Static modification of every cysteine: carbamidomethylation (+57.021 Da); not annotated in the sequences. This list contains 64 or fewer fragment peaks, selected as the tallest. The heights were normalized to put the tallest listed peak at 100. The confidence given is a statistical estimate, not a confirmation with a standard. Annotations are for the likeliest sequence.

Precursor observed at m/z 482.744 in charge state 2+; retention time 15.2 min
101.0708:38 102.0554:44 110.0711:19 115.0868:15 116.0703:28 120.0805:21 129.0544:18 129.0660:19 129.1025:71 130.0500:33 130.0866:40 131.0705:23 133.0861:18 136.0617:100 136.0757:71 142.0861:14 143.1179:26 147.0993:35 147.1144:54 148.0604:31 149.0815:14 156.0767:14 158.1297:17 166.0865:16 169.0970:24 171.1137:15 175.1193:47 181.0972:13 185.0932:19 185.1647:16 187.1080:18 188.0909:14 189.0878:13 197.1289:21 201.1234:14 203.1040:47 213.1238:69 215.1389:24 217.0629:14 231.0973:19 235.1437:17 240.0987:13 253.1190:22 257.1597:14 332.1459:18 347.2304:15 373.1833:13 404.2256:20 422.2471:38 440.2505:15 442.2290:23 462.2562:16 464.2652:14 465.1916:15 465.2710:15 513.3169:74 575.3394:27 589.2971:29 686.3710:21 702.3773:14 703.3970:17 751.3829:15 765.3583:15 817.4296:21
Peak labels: y1-H2O at 129.1025, y1 at 147.1144, y1-NH3 at 130.0866, Q immonium at 101.0708, y5 at 575.3394, y6-NH3 at 686.3710, y7 at 817.4296, y6 at 703.3970, y4 at 462.2562, y3 at 347.2304
Potential peptides:
- M[Oxidation]NQLDSIK (90%)
Modifications: oxidation on M1; Backbone bonds with an ion: 6 of 7; Observed mass: 963.473 Da; Residues the ladder does not order: S6-I7

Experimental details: Protease for the digest: trypsin. Acquisition details: instrument Orbitrap Exploris 240, fragmentation HCD.